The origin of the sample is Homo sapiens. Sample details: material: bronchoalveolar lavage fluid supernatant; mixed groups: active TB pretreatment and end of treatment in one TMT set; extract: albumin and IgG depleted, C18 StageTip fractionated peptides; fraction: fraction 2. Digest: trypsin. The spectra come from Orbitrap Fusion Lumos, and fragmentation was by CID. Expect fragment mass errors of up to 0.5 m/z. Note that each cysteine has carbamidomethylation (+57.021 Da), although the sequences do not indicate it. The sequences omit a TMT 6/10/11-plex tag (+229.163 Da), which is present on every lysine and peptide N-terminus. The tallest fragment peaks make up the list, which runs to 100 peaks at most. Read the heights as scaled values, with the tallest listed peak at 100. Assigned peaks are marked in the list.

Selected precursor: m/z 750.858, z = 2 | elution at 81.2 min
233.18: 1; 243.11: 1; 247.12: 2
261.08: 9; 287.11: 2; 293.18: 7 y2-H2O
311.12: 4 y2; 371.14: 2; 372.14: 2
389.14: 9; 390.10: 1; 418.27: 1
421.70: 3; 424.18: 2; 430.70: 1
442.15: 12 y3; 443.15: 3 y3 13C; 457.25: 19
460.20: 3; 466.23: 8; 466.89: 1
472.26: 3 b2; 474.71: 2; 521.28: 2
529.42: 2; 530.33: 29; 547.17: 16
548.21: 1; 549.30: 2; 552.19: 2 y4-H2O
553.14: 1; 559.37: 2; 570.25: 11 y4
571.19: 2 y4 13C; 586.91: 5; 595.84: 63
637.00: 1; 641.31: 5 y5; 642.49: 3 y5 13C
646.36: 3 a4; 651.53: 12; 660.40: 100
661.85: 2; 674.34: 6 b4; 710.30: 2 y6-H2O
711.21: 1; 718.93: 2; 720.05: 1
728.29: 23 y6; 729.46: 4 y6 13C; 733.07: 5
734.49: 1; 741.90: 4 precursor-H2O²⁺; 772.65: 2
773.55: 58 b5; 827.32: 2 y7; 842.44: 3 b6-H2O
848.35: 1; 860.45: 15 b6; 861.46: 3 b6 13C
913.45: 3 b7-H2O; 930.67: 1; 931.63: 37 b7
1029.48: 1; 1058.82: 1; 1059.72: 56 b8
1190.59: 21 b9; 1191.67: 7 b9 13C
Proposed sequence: LESDVSAQMEY
Match confidence: very high, 99%
Modified residues: only the fixed ones
Bond coverage: 7 of 10
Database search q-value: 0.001
Organism: Homo sapiens
Order not shown by the fragments: L1-E2, S3-D4, E10-Y11